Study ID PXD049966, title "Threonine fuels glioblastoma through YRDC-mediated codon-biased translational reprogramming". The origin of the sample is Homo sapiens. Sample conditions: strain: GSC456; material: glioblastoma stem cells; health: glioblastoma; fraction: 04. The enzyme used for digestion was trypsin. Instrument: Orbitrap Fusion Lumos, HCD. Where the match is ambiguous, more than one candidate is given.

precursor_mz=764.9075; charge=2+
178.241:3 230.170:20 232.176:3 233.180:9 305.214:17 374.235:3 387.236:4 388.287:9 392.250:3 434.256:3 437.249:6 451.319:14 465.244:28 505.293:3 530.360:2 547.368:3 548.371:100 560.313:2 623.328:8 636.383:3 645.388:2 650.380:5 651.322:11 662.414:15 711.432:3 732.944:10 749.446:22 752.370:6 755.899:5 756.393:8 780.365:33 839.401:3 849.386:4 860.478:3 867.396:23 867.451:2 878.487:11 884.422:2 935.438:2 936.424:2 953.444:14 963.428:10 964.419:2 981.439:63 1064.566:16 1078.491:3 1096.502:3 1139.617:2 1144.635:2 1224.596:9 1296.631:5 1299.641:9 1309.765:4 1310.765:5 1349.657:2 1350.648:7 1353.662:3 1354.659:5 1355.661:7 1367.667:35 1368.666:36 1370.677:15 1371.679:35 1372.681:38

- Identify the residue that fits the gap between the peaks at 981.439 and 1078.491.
  Between the peaks lies a gap of 97.052, matching proline (P), for which the residue mass is 97.053.

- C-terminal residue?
  Lysine, written K.

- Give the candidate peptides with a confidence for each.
  [TMTpro]-C[Carbamidomethyl]WESNPK[TMTpro]
Estimated probability: 99%

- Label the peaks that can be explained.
  451.319: y1; 548.371: y2; 662.414: y3; 749.446: y4; 878.487: y5; 1064.566: y6; 465.244: b1; 651.322: b2; 780.365: b3; 867.396: b4; 981.439: b5; 1078.491: b6; 530.360: y2-H2O; 645.388: y3-NH3; 860.478: y5-H2O; 849.386: b4-H2O; 963.428: b5-H2O; 964.419: b5-NH3; 437.249: a1; 623.328: a2; 752.370: a3; 839.401: a4; 953.444: a5; 755.899: precursor-H2O++; 756.393: precursor-NH3++; 305.214: tag ion

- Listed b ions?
  b1, b2, b3, b4, b5 and b6.

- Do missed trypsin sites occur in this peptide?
  The peptide contains none.

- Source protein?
  Beta-hexosaminidase subunit beta (HEXB, P07686), residues 360 to 366.

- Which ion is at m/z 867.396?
  m/z 867.396 is labelled b4, which refers to the first 4 residues (CWES), charge 1+.